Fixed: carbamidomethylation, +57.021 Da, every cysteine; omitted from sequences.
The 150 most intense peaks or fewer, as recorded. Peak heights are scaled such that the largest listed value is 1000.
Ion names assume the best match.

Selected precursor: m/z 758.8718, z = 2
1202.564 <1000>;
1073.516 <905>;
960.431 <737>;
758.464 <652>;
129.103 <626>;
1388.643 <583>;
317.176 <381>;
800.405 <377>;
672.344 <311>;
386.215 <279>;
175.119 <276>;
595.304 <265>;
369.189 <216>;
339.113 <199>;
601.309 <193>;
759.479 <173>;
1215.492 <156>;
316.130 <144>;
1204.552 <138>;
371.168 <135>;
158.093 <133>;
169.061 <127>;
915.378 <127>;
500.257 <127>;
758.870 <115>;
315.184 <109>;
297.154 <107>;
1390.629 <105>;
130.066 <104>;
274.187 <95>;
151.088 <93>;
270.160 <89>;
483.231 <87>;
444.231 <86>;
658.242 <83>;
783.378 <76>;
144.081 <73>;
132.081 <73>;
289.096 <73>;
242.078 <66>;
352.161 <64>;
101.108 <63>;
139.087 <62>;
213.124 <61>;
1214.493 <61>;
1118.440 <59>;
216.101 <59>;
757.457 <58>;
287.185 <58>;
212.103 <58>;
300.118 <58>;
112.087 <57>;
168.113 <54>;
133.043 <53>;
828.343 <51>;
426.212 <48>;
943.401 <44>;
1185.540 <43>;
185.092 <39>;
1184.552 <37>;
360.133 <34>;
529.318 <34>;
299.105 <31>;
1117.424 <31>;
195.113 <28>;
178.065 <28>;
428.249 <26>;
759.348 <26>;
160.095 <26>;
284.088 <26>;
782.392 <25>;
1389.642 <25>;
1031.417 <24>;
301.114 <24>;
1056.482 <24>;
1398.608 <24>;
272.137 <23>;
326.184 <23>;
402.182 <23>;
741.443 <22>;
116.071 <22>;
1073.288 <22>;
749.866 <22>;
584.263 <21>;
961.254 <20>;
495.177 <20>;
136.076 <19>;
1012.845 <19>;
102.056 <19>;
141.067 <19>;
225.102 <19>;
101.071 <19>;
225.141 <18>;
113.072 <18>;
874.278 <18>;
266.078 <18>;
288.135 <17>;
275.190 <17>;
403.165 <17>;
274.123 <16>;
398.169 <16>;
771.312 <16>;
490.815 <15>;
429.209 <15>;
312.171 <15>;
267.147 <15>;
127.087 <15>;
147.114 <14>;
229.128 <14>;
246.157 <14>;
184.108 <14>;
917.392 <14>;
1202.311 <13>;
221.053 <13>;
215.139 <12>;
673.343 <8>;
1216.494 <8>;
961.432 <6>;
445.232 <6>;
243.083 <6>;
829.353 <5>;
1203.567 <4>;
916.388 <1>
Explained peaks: [(175.119, "y1 +R"), (386.215, "y3 +PN"), (500.257, "y4 +N"), (601.309, "y5 +T"), (672.344, "y6 +A"), (800.405, "y7 +Q"), (960.431, "y8 +C"), (1073.516, "y9 +L"), (1202.564, "y10 +E"), (1388.643, "y11 +W"), (315.184, "b2 +KW"), (444.231, "b3 +E"), (158.093, "y1-NH3"), (272.137, "y2-NH3"), (369.189, "y3-NH3"), (483.231, "y4-NH3"), (782.392, "y7-H2O"), (783.378, "y7-NH3"), (943.401, "y8-NH3"), (1056.482, "y9-NH3"), (1184.552, "y10-H2O"), (1185.540, "y10-NH3"), (426.212, "b3-H2O"), (101.108, "a1"), (287.185, "a2"), (749.866, "precursor-H2O++"), (758.870, "precursor++"), (184.108, "NP-CO internal"), (212.103, "NP internal"), (274.123, "LC internal"), (288.135, "WE-CO internal"), (289.096, "CQ internal"), (316.130, "WE internal"), (360.133, "CQA internal"), (402.182, "LCQ internal"), (403.165, "ELC internal"), (101.071, "imm(Q)"), (102.056, "imm(E)"), (112.087, "imm(R-NH3)"), (133.043, "imm(C(cam))"), (445.232, "b3 M+1"), (673.343, "y6 M+1"), (961.432, "y8 M+1"), (1203.567, "y10 M+1"), (1389.642, "y11 M+1")]
Candidate: KWELCQATNPNR, confident
Modified residues: only the fixed ones
Formula: C64H101N21O20S
Monoisotopic mass: 1515.7252 Da
Precursor mass error: +2.5 ppm
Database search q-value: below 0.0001
Source protein: Malate dehydrogenase (Oxaloacetate-decarboxylating) (HMPREF9195_00503, A0AA87NTG2)
Position in protein: 283-294
Stretches of unproven order: P10-N11

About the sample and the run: Digestion: trypsin. The data come from Q Exactive.